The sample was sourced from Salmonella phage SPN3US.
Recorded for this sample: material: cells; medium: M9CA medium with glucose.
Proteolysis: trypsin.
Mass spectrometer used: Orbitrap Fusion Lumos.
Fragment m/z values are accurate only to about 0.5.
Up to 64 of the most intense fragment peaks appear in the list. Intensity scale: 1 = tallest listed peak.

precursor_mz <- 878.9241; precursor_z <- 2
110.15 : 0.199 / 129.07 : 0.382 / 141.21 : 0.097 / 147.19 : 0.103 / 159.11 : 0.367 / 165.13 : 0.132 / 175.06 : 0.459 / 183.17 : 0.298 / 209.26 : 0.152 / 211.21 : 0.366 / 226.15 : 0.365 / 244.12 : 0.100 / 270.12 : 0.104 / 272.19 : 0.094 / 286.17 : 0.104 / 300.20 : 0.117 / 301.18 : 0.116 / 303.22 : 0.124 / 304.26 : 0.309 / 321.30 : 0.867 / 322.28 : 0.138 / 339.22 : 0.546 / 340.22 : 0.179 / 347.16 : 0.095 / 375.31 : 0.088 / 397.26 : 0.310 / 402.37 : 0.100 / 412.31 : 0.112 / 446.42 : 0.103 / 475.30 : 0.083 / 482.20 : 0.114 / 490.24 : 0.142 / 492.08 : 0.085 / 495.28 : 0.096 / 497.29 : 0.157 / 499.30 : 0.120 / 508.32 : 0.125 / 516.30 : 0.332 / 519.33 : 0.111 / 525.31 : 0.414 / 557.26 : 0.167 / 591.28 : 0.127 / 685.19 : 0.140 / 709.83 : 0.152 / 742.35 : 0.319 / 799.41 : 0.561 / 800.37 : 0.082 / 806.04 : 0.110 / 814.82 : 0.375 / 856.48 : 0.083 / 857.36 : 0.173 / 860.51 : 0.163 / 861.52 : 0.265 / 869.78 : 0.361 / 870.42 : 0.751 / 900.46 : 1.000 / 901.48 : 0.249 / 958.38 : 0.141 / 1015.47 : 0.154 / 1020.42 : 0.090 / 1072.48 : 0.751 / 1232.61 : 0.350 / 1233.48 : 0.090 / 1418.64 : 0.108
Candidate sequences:
1. KPLWC(+57.02)GDTGPENVQR, probability 99%
Mass error: -1.5 ppm
Backbone bonds with an ion: 11 of 14
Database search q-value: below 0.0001
Observed mass: 1755.834 Da
Order taken from the database: G6-D7, G9-E11
Assignments:
110.15 : 0.199 "unassigned" / 129.07 : 0.382 "unassigned" / 141.21 : 0.097 "unassigned" / 147.19 : 0.103 "unassigned" / 159.11 : 0.367 "Imm-W" / 165.13 : 0.132 "unassigned" / 175.06 : 0.459 "y1" / 183.17 : 0.298 "unassigned" / 209.26 : 0.152 "b2-NH3" / 211.21 : 0.366 "unassigned" / 226.15 : 0.365 "b2" / 244.12 : 0.100 "unassigned" / 270.12 : 0.104 "unassigned" / 272.19 : 0.094 "unassigned" / 286.17 : 0.104 "y2-NH3" / 300.20 : 0.117 "unassigned" / 301.18 : 0.116 "unassigned" / 303.22 : 0.124 "y2" / 304.26 : 0.309 "unassigned" / 321.30 : 0.867 "b3-H2O" / 322.28 : 0.138 "unassigned" / 339.22 : 0.546 "b3" / 340.22 : 0.179 "unassigned" / 347.16 : 0.095 "unassigned" / 375.31 : 0.088 "unassigned" / 397.26 : 0.310 "unassigned" / 402.37 : 0.100 "y3" / 412.31 : 0.112 "unassigned" / 446.42 : 0.103 "unassigned" / 475.30 : 0.083 "unassigned" / 482.20 : 0.114 "unassigned" / 490.24 : 0.142 "unassigned" / 492.08 : 0.085 "unassigned" / 495.28 : 0.096 "unassigned" / 497.29 : 0.157 "a4" / 499.30 : 0.120 "y4-NH3 or y9-H2O 2+" / 508.32 : 0.125 "unassigned" / 516.30 : 0.332 "y4" / 519.33 : 0.111 "unassigned" / 525.31 : 0.414 "b4" / 557.26 : 0.167 "unassigned" / 591.28 : 0.127 "unassigned" / 685.19 : 0.140 "b5" / 709.83 : 0.152 "y12 2+" / 742.35 : 0.319 "y6 or b6" / 799.41 : 0.561 "y7" / 800.37 : 0.082 "y7 M+1" / 806.04 : 0.110 "y14-H2O 2+" / 814.82 : 0.375 "y14 2+" / 856.48 : 0.083 "unassigned" / 857.36 : 0.173 "b7" / 860.51 : 0.163 "unassigned" / 861.52 : 0.265 "unassigned" / 869.78 : 0.361 "precursor-H2O 2+" / 870.42 : 0.751 "unassigned" / 900.46 : 1.000 "y8" / 901.48 : 0.249 "y8 M+1" / 958.38 : 0.141 "b8" / 1015.47 : 0.154 "y9 or b9" / 1020.42 : 0.090 "unassigned" / 1072.48 : 0.751 "y10" / 1232.61 : 0.350 "y11" / 1233.48 : 0.090 "y11 M+1" / 1418.64 : 0.108 "y12"